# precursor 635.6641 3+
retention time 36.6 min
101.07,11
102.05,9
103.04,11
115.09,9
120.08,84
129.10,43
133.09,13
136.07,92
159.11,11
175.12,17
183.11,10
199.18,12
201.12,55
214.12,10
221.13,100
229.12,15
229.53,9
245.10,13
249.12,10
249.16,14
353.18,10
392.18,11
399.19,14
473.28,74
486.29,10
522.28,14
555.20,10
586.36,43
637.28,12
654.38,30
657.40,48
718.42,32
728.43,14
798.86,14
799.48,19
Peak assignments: y1 = 175.12; y5 = 473.28; y6 = 586.36; y7 = 657.40; y8 = 728.43; y11(2+) = 522.28; b2 = 229.12; b3 = 392.18; a1 = 102.05; a2 = 201.12; int AAA = 214.12; int PM[+15.9949] = 245.10; Y immonium = 136.07
Peptide candidates:
1) EVYLIDEPM[+15.9949]AAAIGAGLR (99%)
PTMs: oxidation on M9 | Elemental formula: C84H137N21O27S | Precursor error: -0.5 ppm | Share of listed intensity explained: 46% | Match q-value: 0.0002 | Taxon: Vibrio cholerae | Measured neutral mass: 1903.970 Da

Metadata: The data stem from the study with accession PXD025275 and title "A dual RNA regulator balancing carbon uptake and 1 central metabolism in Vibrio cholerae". Species: Vibrio cholerae O1 biovar El Tor str. N16961. Experimental condition: material: cell lysate immunoprecipitate; genotype: wild type with SPA-tagged vcdP over-expression plasmid; treatment: anti-FLAG pull-down; medium: LB; time: mid-log phase. Peptides were generated by digestion with trypsin. Precursors were fragmented using HCD; instrument: Q Exactive Plus.